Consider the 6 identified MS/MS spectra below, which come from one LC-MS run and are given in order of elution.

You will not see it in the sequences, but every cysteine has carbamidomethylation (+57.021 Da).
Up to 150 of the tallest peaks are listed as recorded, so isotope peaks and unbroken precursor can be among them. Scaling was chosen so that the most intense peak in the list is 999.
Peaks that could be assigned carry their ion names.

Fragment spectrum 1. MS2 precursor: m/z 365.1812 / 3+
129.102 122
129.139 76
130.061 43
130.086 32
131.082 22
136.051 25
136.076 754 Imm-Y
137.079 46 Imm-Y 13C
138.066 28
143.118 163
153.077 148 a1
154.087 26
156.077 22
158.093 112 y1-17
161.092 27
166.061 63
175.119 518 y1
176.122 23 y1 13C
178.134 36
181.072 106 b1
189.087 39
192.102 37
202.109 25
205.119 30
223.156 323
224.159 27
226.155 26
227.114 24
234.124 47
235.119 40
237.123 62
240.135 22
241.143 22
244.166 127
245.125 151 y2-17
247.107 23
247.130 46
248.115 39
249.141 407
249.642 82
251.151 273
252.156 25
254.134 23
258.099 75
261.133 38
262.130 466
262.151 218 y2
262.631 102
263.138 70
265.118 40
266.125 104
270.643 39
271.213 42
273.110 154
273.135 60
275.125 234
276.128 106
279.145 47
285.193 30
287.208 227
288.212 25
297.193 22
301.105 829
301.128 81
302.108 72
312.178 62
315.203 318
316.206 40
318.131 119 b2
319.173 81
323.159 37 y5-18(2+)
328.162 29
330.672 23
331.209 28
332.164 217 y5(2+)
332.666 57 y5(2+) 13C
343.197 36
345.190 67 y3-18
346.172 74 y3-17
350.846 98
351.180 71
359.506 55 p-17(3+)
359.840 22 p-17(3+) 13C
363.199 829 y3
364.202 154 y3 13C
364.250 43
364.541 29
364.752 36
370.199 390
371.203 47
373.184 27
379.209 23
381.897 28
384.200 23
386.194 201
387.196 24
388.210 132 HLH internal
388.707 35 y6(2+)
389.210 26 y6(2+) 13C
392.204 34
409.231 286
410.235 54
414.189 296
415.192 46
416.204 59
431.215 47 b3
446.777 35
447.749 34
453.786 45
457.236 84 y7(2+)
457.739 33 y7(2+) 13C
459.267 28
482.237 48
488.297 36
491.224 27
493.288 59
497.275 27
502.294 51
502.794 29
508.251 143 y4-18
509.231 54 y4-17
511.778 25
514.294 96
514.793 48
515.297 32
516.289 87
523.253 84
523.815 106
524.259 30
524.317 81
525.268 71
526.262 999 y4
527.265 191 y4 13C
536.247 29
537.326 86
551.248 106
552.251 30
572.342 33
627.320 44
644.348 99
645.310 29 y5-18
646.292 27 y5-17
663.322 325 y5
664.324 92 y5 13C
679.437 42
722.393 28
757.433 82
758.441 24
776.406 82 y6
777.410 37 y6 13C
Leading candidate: (carb)-HHLHYTSR
Confidence: firm, 99%
Modified residues: carbamylation on the N-terminus
Formula: C47H68N18O13
Precursor mass error: +0.4 ppm
Intensity explained: 39%
Residues the ladder does not order: none

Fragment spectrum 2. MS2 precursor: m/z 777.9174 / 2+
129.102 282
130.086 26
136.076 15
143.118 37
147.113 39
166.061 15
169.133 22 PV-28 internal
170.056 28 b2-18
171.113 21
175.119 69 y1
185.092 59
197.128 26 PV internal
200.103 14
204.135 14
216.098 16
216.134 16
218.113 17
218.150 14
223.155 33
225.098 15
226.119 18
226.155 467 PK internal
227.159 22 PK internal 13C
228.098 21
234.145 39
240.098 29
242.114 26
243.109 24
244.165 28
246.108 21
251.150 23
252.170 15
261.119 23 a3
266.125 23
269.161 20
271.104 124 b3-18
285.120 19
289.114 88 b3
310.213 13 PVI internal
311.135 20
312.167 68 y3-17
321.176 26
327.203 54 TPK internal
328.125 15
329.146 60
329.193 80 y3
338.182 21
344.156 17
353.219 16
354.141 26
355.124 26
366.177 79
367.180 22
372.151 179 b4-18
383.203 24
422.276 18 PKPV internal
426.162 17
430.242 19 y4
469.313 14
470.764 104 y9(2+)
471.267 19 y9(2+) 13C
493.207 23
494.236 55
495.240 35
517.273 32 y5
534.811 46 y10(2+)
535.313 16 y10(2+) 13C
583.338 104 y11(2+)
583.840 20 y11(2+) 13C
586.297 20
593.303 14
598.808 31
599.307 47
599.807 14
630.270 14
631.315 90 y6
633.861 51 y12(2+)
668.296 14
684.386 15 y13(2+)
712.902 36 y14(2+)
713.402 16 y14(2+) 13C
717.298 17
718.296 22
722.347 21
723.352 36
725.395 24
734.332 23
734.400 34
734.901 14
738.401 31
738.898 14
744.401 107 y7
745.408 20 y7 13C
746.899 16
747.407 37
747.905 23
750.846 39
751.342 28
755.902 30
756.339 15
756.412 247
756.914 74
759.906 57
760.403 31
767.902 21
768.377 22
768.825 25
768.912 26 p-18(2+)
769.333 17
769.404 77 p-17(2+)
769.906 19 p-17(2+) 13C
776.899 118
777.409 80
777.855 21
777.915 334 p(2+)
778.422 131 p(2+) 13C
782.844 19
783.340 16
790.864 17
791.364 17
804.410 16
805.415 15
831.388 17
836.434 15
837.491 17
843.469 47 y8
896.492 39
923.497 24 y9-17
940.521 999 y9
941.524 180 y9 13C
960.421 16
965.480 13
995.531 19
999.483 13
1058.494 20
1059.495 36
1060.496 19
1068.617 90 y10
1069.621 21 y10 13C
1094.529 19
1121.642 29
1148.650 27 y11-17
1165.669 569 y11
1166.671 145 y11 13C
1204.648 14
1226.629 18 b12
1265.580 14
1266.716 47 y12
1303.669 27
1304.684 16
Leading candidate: (carb)-SGTTPKPVINSTPGR
Confidence: firm, 99%
Modified residues: carbamylation on the N-terminus
Formula: C65H111N21O23
Precursor mass error: +2.6 ppm
Intensity explained: 60%
Residues the ladder does not order: P13-G14

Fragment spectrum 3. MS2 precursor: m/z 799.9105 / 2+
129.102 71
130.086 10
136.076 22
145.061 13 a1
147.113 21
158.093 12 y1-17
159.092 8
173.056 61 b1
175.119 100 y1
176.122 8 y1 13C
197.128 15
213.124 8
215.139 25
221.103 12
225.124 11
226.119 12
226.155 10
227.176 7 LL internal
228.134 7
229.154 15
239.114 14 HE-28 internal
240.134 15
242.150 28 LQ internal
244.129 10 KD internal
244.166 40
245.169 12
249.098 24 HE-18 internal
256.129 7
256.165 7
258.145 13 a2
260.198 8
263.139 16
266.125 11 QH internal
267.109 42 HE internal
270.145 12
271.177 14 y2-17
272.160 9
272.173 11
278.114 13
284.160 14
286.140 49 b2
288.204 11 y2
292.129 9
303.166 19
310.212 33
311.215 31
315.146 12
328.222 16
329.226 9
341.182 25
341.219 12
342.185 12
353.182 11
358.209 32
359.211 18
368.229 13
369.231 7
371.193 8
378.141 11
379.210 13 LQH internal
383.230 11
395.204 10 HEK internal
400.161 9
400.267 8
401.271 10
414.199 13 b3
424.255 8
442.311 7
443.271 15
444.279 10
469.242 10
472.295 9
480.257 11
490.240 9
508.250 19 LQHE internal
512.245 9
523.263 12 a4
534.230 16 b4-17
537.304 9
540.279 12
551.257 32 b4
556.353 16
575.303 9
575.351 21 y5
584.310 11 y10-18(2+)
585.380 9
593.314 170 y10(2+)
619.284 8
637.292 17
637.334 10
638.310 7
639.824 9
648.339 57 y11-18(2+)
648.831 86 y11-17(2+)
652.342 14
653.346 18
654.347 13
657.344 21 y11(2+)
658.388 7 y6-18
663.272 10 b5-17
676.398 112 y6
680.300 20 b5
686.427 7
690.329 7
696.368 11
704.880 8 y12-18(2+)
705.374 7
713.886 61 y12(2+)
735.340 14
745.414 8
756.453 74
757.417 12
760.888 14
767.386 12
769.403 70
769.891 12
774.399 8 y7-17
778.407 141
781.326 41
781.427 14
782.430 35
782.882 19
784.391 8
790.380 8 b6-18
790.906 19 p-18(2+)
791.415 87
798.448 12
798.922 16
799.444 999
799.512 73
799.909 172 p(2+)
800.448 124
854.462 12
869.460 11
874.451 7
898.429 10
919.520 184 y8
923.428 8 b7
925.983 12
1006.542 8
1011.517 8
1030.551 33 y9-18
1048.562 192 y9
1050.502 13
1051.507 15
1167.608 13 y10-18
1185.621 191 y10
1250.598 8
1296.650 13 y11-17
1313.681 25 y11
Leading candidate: (carb)-ELQHEKDTSSLLR
Confidence: firm, 99%
Modified residues: carbamylation on the N-terminus
Formula: C66H111N21O25
Precursor mass error: +0.3 ppm
Intensity explained: 41%
Residues the ladder does not order: K6-D7, S9-L11

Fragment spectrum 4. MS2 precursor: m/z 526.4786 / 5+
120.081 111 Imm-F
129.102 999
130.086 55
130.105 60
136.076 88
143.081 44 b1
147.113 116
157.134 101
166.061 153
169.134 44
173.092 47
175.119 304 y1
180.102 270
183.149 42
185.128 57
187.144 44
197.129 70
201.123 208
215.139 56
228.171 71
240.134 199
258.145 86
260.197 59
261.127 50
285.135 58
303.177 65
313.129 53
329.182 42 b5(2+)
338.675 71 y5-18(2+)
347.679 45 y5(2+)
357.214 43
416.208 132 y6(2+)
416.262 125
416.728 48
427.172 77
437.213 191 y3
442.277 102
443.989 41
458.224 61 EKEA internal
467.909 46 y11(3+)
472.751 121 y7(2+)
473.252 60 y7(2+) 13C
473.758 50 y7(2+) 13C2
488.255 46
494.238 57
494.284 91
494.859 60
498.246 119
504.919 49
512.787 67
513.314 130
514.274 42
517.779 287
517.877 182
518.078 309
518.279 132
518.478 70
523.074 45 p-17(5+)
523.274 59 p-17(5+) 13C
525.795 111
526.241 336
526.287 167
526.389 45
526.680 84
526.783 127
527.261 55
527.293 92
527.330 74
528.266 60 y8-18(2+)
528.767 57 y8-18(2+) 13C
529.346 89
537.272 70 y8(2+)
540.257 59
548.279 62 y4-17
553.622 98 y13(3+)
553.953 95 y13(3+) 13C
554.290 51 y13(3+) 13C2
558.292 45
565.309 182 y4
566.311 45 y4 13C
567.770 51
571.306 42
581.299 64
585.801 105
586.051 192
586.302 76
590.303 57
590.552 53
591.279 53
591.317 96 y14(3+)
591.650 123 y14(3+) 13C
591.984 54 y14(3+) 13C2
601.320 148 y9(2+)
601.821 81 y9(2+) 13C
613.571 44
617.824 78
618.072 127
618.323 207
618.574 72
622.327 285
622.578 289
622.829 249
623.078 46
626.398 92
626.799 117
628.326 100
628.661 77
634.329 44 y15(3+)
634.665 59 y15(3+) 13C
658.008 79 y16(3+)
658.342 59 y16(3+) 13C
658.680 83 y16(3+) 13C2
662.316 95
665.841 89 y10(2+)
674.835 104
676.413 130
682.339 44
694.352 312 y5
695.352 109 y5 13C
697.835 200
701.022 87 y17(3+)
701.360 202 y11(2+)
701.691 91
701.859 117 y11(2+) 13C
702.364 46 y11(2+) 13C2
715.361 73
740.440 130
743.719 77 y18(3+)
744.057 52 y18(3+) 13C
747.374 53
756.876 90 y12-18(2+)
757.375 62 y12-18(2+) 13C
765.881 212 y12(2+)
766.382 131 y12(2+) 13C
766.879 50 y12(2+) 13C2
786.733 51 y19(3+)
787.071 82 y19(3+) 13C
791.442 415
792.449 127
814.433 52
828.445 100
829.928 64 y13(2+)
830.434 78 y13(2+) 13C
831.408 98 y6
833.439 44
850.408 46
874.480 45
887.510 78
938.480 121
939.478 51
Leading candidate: (carb)-VKEKEAELKEAEKELHEKFDR
Confidence: firm, 99%
Modified residues: carbamylation on the N-terminus
Formula: C114H186N32O39
Precursor mass error: +0.4 ppm
Intensity explained: 31%
Residues the ladder does not order: F19-D20

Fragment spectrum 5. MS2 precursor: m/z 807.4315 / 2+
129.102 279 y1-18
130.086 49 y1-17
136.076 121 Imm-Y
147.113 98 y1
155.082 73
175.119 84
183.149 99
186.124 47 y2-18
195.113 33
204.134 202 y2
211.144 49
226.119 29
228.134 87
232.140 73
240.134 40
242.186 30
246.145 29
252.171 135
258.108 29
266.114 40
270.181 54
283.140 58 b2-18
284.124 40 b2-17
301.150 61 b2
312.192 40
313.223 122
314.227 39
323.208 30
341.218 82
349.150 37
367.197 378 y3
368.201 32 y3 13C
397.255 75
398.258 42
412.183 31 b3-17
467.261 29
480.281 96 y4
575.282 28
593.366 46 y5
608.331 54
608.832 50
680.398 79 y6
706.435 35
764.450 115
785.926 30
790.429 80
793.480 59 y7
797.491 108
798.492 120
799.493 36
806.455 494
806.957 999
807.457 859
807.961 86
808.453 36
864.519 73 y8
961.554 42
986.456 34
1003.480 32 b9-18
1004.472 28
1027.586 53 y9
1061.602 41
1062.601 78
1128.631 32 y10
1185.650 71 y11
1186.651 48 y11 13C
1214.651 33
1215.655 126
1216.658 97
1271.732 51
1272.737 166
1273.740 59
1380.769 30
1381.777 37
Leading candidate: (carb)-KEQGTYALSLIYGK
Confidence: firm, 99%
Modified residues: carbamylation on the N-terminus
Formula: C73H116N18O23
Precursor mass error: +1.5 ppm
Intensity explained: 27%
Residues the ladder does not order: K1-E2

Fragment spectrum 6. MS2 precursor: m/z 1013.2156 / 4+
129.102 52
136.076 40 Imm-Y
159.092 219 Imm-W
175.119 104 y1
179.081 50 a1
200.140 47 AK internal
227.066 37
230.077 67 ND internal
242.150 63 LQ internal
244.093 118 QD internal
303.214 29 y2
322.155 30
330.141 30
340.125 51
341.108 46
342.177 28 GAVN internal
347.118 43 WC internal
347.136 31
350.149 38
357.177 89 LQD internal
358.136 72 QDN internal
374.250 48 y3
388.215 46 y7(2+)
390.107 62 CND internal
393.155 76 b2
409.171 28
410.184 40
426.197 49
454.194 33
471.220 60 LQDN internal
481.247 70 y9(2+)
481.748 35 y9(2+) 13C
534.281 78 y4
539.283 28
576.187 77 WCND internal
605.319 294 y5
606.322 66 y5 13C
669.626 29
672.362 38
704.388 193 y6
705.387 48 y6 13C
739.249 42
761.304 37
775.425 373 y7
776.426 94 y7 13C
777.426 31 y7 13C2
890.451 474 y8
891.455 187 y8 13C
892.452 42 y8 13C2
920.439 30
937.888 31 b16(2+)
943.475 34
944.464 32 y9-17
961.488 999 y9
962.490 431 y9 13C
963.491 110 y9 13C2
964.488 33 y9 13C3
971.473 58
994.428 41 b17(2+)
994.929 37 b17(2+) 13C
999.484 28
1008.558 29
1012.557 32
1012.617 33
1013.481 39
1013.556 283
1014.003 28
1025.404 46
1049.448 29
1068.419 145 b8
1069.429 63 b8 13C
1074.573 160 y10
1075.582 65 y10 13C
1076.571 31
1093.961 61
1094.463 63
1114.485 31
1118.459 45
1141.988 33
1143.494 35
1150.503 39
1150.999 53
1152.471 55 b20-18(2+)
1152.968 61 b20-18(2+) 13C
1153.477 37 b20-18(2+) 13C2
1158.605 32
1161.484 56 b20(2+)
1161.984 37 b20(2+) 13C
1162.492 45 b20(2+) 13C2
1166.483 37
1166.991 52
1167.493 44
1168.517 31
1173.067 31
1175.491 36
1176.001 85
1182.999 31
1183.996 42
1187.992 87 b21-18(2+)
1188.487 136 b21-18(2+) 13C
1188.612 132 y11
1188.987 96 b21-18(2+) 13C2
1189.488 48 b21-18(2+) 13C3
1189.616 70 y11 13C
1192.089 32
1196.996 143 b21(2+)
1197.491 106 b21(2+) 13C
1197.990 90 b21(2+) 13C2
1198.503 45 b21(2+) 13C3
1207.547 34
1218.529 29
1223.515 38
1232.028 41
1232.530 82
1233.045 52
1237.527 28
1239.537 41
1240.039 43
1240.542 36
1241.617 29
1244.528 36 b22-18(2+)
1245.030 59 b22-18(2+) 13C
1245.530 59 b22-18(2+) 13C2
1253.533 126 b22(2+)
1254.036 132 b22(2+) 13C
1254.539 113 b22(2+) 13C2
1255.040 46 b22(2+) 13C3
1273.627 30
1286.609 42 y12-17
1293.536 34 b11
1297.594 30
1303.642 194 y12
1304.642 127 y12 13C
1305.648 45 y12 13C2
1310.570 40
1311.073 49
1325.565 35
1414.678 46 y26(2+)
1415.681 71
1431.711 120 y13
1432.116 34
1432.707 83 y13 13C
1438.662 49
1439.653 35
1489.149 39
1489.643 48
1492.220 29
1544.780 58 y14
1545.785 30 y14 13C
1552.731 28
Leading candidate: (carb)-YWCNDGKTPGAVNACHLSCSALLQDNIADAVACAKR
Confidence: firm, 98%
Modified residues: carbamylation on the N-terminus
Formula: C168H265N53O56S4
Precursor mass error: -1.7 ppm
Intensity explained: 72%
Residues the ladder does not order: Y1-W2, C3-T8, P9-G10, V12-H16, S18-S20

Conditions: This one is from Homo sapiens. The sample: clinical group: histologically normal; time: adult; material: natural killer cells; extract: basic reversed-phase peptide fractionation; method: basic reversed-phase fractionation, LTQ Orbitrap Elite; fraction: 21. Peptides were produced with trypsin as the protease. Fragmentation technique: HCD.